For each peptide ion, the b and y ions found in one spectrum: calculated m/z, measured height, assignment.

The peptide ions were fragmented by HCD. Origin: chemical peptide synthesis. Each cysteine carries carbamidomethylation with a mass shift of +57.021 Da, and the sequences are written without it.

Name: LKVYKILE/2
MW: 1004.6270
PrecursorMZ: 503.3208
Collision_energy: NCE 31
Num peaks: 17
148.060 29 y1
242.186 67 b2
261.145 25 y2
316.710 2 b5^2+
341.255 29 b3
373.252 10 b6^2+
374.229 5 y3
429.794 11 b7^2+
446.779 86 y7^2+
502.324 27 y4
504.318 82 b4
632.413 11 b5
665.387 53 y5
745.497 25 b6
764.455 100 y6
858.581 9 b7
892.550 12 y7

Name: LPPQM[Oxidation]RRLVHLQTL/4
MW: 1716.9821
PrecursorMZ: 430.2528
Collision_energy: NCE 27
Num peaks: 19
132.102 45 y1
211.144 19 b2
233.150 52 y2
299.169 19 b7^3+
361.208 4 y3
412.255 3 y7^2+
415.573 13 b10^3+
448.250 4 b7^2+
453.268 6 b11^3+
470.938 3 y11^3+
495.954 39 b12^3+
503.289 32 y12^3+
529.636 52 b13^3+
535.640 75 y13^3+
554.326 6 b9^2+
622.856 100 b10^2+
679.398 48 b11^2+
743.427 8 b12^2+
754.430 4 y12^2+

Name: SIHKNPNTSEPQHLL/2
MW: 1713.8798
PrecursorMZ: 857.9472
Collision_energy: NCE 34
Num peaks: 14
245.186 11 y2
338.182 100 b3
382.245 59 y3
466.277 42 b4
580.320 68 b5
607.356 87 y5
667.328 12 b12^2+
735.858 32 b13^2+
757.889 25 y13^2+
1108.538 27 b10
1135.574 69 y10
1249.617 38 y11
1333.650 35 b12
1377.712 21 y12